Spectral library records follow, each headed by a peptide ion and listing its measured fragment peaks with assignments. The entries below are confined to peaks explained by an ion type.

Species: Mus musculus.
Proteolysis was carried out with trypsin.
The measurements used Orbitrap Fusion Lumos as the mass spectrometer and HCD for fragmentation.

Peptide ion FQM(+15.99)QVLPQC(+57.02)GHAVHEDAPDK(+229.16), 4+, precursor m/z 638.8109
120.081 803 imm(F)
230.170 204 whole tag
276.134 299 b2
294.681 227 y3++
375.170 424 int M(+15.99)QV
376.276 680 y1
491.303 445 y2
580.229 145 int PQC(+57.02)GH
588.355 999 y3
651.266 303 int PQC(+57.02)GHA
659.392 566 y4
774.419 285 y5
782.871 139 y12++
895.429 430 y14++
903.461 267 y6
1040.520 417 y7
1139.586 152 y8
Estimated confidence: 99%